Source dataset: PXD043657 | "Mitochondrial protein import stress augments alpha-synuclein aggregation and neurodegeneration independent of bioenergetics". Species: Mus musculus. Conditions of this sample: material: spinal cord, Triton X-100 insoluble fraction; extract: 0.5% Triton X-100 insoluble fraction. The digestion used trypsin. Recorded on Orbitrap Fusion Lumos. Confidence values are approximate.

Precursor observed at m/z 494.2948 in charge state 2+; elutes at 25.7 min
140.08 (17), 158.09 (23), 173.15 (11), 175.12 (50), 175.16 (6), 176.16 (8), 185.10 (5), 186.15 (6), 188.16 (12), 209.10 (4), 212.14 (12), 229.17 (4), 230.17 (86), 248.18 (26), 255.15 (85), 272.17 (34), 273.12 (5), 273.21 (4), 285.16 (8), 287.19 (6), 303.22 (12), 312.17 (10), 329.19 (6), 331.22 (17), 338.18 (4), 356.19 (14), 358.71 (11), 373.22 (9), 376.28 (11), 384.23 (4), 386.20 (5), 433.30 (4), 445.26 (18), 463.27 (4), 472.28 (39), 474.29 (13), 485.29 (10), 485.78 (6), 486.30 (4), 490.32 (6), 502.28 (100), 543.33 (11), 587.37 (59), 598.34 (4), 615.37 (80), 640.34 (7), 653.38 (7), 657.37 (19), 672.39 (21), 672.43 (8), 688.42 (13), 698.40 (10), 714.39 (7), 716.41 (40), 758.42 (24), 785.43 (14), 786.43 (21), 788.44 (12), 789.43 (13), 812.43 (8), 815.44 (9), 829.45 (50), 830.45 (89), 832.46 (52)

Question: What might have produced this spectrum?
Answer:
1. [TMT6plex]-TNGITPR, 99%

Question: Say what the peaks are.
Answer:
- y1, 175.12
- y2, 272.17
- y3, 373.22
- y4, 486.30
- y5, 543.33
- y6, 657.37
- b1, 331.22
- b2, 445.26
- b3, 502.28
- b4, 615.37
- b5, 716.41
- y1-NH3, 158.09
- y2-NH3, 255.15
- y3-NH3, 356.19
- y6-NH3, 640.34
- b4-NH3, 598.34
- b5-H2O, 698.40
- a1, 303.22
- a3, 474.29
- a4, 587.37
- a5, 688.42
- precursor-H2O++, 485.29
- precursor-NH3++, 485.78
- NGI internal, 285.16
- NGIT internal, 386.20
- tag ion, 230.17

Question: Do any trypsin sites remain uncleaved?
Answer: No.

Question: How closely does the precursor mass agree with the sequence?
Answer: Calculation gives m/z 494.2929, hence an error of +3.9 ppm.

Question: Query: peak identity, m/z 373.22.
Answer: m/z: 373.22 | Ion: y3 | Description: the last 3 residues (TPR), charge 1+

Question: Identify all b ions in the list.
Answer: b1, b2, b3, b4 and b5.